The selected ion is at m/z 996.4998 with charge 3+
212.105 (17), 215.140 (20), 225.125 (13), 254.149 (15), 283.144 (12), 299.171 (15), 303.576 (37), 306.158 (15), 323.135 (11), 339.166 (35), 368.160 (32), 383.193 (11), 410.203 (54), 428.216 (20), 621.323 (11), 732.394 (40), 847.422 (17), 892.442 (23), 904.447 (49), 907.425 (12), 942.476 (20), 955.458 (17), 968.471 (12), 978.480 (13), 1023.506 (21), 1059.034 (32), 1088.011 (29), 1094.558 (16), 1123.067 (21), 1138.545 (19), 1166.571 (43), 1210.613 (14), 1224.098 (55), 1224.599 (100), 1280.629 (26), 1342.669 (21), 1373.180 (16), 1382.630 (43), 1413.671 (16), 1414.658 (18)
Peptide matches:
1) ELGGAIDSGAAYVLEQATSHIGN[+0.9840]STQAAVR [0.90]
Molecular formula: C126H203N37O47 | Calculated monoisotopic mass: 2986.4632 Da | Precursor error: +4.8 ppm | Share of listed intensity explained: 64% | Cleavages seen: 14 of 29 | Protein match: Atlastin GTPase 3 (ATL3, A0AAA9TZB6) | Organism: Bos taurus | Residues whose order the peaks leave open: E1-L2, G3-A5, Y12-V13, L14-A17, S19-I21, S24-R30
Annotation:
m/z 1224.599: y12-NH3
m/z 1224.098: y24++
m/z 410.203: b5-H2O
m/z 904.447: y9
m/z 1166.571: y23++
m/z 732.394: y7
m/z 339.166: b4-H2O
m/z 1059.034: y20++
m/z 1280.629: y25++
m/z 892.442: y17++
m/z 1123.067: y22++
m/z 1023.506: y19++
m/z 1342.669: y13
m/z 428.216: b5
m/z 215.140: a2
m/z 847.422: y8
m/z 1373.180: y28++
m/z 1094.558: y21++
m/z 299.171: internal-LGGA
m/z 225.125: b2-H2O
m/z 621.323: y12++

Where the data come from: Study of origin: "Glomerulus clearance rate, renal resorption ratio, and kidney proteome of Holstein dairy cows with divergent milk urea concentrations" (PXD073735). Taxon: Bos taurus. Recorded for this sample: strain: German Holstein; material: kidney cortex and medulla; medium: total mixed ration, 15% crude protein. Digestion enzyme: trypsin. Mass spectrometer used: Q Exactive HF.